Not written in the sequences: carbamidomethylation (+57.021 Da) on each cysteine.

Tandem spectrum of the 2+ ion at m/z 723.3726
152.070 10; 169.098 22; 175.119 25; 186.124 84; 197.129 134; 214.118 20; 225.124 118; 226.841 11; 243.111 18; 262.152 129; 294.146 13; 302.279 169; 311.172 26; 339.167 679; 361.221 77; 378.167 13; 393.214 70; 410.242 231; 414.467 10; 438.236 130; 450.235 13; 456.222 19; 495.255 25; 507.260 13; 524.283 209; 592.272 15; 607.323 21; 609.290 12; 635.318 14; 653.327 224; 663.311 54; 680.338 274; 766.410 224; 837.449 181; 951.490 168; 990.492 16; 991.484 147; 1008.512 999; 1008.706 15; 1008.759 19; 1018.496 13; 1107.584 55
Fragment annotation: 175.12 is y1, 262.15 is y2, 361.22 is y3, 524.28 is y4, 653.33 is y5, 766.41 is y6, 837.45 is y7, 951.49 is y8, 1008.51 is y9, 1107.58 is y10, 225.12 is b2, 339.17 is b3, 438.24 is b4, 495.26 is b5, 680.34 is b7, 507.26 is y4-NH3, 635.32 is y5-H2O, 991.48 is y9-NH3, 592.27 is b6-NH3, 663.31 is b7-NH3, 197.13 is a2, 311.17 is a3, 410.24 is a4, 186.12 is int(NV-CO), 214.12 is int(NV), 243.11 is int(GNA)
Leading candidate: [-17.0265]-QINVGNALEYVSR
Match probability: 99%
PTMs: cyclisation to pyroglutamate on the N-terminus; Explained intensity: 91%; Bond coverage: 11 of 12; Protein: Collagen alpha-3(VI) chain (COL6A3, P12111); Protein positions: 1309-1321; Organism: Homo sapiens

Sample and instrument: Derived from Homo sapiens. Sample details: material: sural nerve. The digestion used trypsin. Fragmentation was carried out by HCD, with Q Exactive HF as the instrument.